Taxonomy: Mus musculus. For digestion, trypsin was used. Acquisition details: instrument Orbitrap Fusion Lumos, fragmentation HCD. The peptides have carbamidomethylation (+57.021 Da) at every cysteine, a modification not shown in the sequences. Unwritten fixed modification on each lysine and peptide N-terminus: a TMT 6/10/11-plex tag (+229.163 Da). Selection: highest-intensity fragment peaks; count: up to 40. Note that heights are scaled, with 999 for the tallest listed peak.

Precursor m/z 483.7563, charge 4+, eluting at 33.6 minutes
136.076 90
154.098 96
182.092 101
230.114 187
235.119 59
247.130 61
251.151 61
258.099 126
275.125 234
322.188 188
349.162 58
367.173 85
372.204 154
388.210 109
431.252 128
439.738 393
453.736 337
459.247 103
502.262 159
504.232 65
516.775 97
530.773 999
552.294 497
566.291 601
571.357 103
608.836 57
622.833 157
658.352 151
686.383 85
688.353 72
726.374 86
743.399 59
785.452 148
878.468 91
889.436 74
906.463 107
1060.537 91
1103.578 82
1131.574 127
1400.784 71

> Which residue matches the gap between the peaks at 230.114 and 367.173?
Subtraction gives 137.059, which matches the residue mass of histidine (H) (137.059).

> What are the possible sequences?
RDQNYPGAIAIHHPN
Match confidence: confident, 99%
Other possibilities: none close

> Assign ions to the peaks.
  136.076 Y immonium
  230.114 y2
  235.119 int HP
  247.130 int HH-CO
  251.151 b2 2+
  275.125 int HH
  322.188 int AIH
  349.162 y3-H2O
  367.173 y3
  372.204 b4 2+
  388.210 int IHH
  453.736 b5 2+
  459.247 int AIHH
  502.262 b6 2+
  504.232 y4
  530.773 b7 2+
  566.291 b8 2+
  622.833 b9 2+
  658.352 b10 2+
  688.353 y6
  726.374 b4-NH3
  743.399 b4
  878.468 a5
  889.436 b5-NH3
  906.463 b5
  1060.537 b7
  1103.578 a8
  1131.574 b8

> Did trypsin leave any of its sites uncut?
Yes; the enzyme missed 1, after R1.